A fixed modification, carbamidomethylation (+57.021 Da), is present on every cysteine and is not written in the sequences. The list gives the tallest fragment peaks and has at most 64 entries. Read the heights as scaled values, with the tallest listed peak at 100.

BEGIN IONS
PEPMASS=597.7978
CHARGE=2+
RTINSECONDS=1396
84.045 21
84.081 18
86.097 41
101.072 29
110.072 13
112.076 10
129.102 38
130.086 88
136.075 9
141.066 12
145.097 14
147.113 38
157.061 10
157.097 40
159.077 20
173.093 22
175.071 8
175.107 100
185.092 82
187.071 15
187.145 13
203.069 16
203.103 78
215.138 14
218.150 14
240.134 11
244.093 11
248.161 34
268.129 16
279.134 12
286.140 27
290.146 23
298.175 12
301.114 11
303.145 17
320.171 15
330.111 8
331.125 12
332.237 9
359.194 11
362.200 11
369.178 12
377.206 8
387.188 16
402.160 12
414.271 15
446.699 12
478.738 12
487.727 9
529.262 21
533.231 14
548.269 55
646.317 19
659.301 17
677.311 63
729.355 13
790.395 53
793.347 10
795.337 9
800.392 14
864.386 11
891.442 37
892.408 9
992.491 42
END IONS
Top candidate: TTTTLEGNETK
Confidence: near certain, 99%
Next best: nothing close
Elemental formula: C48H83N13O22
Calculated monoisotopic mass: 1193.5776 Da
Mass error: +2.9 ppm
Backbone bonds with an ion: 8 of 10
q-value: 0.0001
Protein match: Spectrin beta chain (sma-1, G5EFW3)
Ion assignments:
| m/z | ion |
|---|---|
| 84.045 | imm. E-H2O |
| 84.081 | imm. K-NH3 |
| 86.097 | imm. L/I |
| 129.102 | y1-H2O |
| 130.086 | y1-NH3 |
| 147.113 | y1 |
| 159.077 | internal EG-CO |
| 175.107 | a2 |
| 185.092 | b2-H2O |
| 187.071 | internal EG |
| 187.145 | internal TL-CO |
| 203.103 | b2 |
| 215.138 | internal TL |
| 244.093 | internal NE |
| 248.161 | y2 |
| 286.140 | b3-H2O |
| 301.114 | internal EGN |
| 359.194 | y3-H2O |
| 377.206 | y3 |
| 387.188 | b4-H2O |
| 402.160 | internal GNET |
| 548.269 | y5 |
| 659.301 | y6-H2O |
| 677.311 | y6 |
| 790.395 | y7 |
| 891.442 | y8 |
| 992.491 | y9 |

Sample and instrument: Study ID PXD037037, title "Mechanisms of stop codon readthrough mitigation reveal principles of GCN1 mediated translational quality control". The study's record names Caenorhabditis elegans and Homo sapiens. Enzyme: trypsin. Fragmentation: HCD; instrument: Q Exactive HF.